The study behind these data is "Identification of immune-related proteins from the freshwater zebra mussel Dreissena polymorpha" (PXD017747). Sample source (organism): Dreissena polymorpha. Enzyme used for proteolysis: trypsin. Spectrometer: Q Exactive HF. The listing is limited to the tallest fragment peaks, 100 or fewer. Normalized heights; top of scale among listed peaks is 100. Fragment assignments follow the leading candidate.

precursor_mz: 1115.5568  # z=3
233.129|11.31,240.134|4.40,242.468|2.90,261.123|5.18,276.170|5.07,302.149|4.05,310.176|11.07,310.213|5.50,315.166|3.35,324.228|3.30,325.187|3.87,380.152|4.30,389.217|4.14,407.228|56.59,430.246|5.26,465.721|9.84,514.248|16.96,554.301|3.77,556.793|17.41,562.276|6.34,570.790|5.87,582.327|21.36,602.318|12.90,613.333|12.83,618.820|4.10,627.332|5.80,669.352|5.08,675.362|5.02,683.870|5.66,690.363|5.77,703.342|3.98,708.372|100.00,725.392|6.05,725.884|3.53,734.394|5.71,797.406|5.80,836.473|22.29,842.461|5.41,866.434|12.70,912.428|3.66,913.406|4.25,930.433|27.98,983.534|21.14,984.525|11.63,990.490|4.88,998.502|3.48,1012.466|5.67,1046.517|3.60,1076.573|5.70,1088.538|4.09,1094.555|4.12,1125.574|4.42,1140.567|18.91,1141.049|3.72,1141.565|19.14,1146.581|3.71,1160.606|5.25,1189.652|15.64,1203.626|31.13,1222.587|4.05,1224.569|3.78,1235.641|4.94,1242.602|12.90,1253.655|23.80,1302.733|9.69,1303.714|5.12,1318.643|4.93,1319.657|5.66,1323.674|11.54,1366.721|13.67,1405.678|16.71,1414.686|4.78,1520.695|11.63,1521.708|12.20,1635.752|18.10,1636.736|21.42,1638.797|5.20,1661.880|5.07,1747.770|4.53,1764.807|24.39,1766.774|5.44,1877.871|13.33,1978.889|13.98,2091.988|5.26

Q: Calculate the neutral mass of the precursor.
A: Result 3343.649 Da; calc: (m/z − 1.00728) × 3.

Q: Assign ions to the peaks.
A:
| m/z | ion |
|---|---|
| 233.129 | internal PY-CO |
| 240.134 | b2-H2O |
| 261.123 | internal PY |
| 276.170 | internal FK |
| 302.149 | internal PGF |
| 310.176 | y2 |
| 315.166 | b3 |
| 324.228 | internal PLL |
| 325.187 | internal NPL |
| 389.217 | y3-H2O |
| 407.228 | y3 |
| 430.246 | internal FKPG |
| 465.721 | b9++ |
| 514.248 | b10++ |
| 554.301 | y4 |
| 562.276 | b11-NH3++ |
| 570.790 | b11++ |
| 582.327 | b6 |
| 602.318 | y10++ |
| 618.820 | b12-NH3++ |
| 627.332 | b12++ |
| 669.352 | b7 |
| 675.362 | b13-NH3++ |
| 683.870 | b13++ |
| 703.342 | y12++ |
| 708.372 | y6 |
| 725.392 | b14-H2O++ |
| 725.884 | b14-NH3++ |
| 734.394 | b14++ |
| 836.473 | y7 |
| 866.434 | b9-CH4SO |
| 912.428 | b9-H2O |
| 913.406 | b9-NH3 |
| 930.433 | b9 |
| 983.534 | y8 |
| 1046.517 | y18++ |
| 1076.573 | b11-CH4SO |
| 1140.567 | b11 |
| 1141.565 | b11 isotope |
| 1146.581 | y9 |
| 1189.652 | b12-CH4SO |
| 1203.626 | y10 |
| 1235.641 | b12-H2O |
| 1253.655 | b12 |
| 1302.733 | b13-CH4SO |
| 1318.643 | y11 |
| 1319.657 | y11 isotope |
| 1366.721 | b13 |
| 1405.678 | y12 |
| 1520.695 | y13 |
| 1521.708 | y13 isotope |
| 1635.752 | y14 |
| 1747.770 | y15-NH3 |
| 1764.807 | y15 |
| 1877.871 | y16 |
| 1978.889 | y17 |
| 2091.988 | y18 |

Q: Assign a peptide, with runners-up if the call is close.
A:
* KEGPGLSM(+15.99)NPLLLTLEDDSDGYFKPGFPYK - very high

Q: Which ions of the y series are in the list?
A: y2, y3, y4, y6, y7, y8, y9, y10, y11, y12, y13, y14, y15, y16, y17 and y18.

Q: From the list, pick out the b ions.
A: b3, b6, b7, b9, b10, b11, b12, b13 and b14.

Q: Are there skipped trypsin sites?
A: Missed cleavages: 1; C-terminal to K1.

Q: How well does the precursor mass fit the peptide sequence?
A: Calculation gives m/z 1115.5514, hence an error of +4.9 ppm.